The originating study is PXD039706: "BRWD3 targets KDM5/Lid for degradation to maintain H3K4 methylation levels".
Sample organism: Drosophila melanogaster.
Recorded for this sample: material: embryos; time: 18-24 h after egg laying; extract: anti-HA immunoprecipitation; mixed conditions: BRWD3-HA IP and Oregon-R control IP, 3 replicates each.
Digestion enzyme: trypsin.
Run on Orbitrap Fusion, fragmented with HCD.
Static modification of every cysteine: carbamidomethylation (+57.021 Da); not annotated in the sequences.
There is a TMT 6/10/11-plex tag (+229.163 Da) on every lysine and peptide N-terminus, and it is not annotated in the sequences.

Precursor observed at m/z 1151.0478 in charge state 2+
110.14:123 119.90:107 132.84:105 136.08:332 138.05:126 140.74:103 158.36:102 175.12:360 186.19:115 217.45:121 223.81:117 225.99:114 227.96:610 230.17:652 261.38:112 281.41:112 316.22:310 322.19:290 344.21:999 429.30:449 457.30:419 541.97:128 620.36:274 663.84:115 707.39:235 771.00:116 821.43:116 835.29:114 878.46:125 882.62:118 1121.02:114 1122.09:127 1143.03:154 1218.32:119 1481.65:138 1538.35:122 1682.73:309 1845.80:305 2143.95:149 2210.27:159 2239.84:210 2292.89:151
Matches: {"NIYSNGYSYTSIEEEFR": 0.99}
Modifications: only the fixed ones | Formula: C100[13C]4H150N23[15N]O35 | Error: +0.5 ppm | Explained intensity: 50% | Bond coverage: 8 of 16 | Taxon: Drosophila melanogaster | Precursor neutral mass: 2300.081 Da
Fragment annotation:
* 136.08 = imm Y
* 175.12 = y1
* 230.17 = whole tag
* 316.22 = a1
* 322.19 = y2
* 344.21 = b1
* 429.30 = a2
* 457.30 = b2
* 620.36 = b3
* 707.39 = b4
* 821.43 = b5
* 878.46 = b6